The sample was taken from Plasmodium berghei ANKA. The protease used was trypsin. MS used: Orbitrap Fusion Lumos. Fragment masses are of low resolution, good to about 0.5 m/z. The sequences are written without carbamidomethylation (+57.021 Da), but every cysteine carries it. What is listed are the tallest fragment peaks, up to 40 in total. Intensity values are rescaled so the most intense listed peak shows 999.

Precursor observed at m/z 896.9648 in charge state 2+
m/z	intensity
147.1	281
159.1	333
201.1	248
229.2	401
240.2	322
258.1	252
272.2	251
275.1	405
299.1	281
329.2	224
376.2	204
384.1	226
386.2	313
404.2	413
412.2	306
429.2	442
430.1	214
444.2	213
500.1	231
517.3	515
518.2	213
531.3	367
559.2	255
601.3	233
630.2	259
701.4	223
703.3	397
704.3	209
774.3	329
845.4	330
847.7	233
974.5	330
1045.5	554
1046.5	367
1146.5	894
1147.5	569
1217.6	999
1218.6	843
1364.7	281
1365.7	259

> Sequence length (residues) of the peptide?
The peptide has 16 residues.

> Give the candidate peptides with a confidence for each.
LSNNFATAEAAWIEKK, 0.99

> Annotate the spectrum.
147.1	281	y1
159.1	333	immonium W
201.1	248	b2
229.2	401	none
240.2	322	none
258.1	252	y2-NH3
272.2	251	none
275.1	405	y2
299.1	281	none
329.2	224	none
376.2	204	none
384.1	226	none
386.2	313	y3-H2O
404.2	413	y3
412.2	306	b4-NH3
429.2	442	b4
430.1	214	none
444.2	213	none
500.1	231	none
517.3	515	y4
518.2	213	y4 isotope
531.3	367	none
559.2	255	b5-NH3
601.3	233	none
630.2	259	b6-NH3
701.4	223	none
703.3	397	y5
704.3	209	y5 isotope
774.3	329	y6
845.4	330	y7
847.7	233	none
974.5	330	y8
1045.5	554	y9
1046.5	367	y9 isotope
1146.5	894	y10
1147.5	569	y10 isotope
1217.6	999	y11
1218.6	843	y11 isotope
1364.7	281	y12
1365.7	259	y12 isotope

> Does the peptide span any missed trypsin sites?
After K15; 1 in total.

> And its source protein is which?
guanylate cyclase (PBANKA_0910300, A0A509ALT1), residues 39 to 54.

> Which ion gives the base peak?
The ion y11 gives the peak at m/z 1217.6; it corresponds to the last 11 residues (ATAEAAWIEKK), charge 1+.

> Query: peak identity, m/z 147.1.
The ion at m/z 147.1 is y1, corresponding to the last residue (K), charge 1+.